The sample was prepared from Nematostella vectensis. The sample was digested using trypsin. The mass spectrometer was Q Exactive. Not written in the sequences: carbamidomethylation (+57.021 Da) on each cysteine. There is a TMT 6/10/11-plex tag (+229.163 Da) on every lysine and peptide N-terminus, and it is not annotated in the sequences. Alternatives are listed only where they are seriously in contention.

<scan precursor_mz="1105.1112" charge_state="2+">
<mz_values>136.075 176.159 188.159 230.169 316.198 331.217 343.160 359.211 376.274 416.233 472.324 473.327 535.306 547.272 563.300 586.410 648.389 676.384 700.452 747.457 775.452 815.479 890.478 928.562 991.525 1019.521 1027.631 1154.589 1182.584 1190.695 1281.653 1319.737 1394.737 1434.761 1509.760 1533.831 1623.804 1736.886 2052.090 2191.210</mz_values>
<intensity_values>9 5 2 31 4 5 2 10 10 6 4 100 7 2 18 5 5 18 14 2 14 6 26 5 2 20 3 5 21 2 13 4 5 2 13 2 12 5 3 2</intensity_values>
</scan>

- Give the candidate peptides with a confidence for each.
  1. EGFLVDEYVLDNIPK	0.99

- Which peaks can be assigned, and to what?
  136.08 [imm. Y] | 230.17 [intact tag] | 331.22 [a1] | 343.16 [internal-LDN] | 359.21 [b1] | 376.27 [y1] | 416.23 [b2] | 473.33 [y2] | 535.31 [a3] | 563.30 [b3] | 586.41 [y3] | 648.39 [a4] | 676.38 [b4] | 700.45 [y4] | 747.46 [a5] | 775.45 [b5] | 815.48 [y5] | 890.48 [b6] | 928.56 [y6] | 991.53 [a7] | 1019.52 [b7] | 1027.63 [y7] | 1154.59 [a8] | 1182.58 [b8] | 1190.70 [y8] | 1281.65 [b9] | 1319.74 [y9] | 1394.74 [b10] | 1434.76 [y10] | 1509.76 [b11] | 1533.83 [y11] | 1623.80 [b12] | 1736.89 [b13]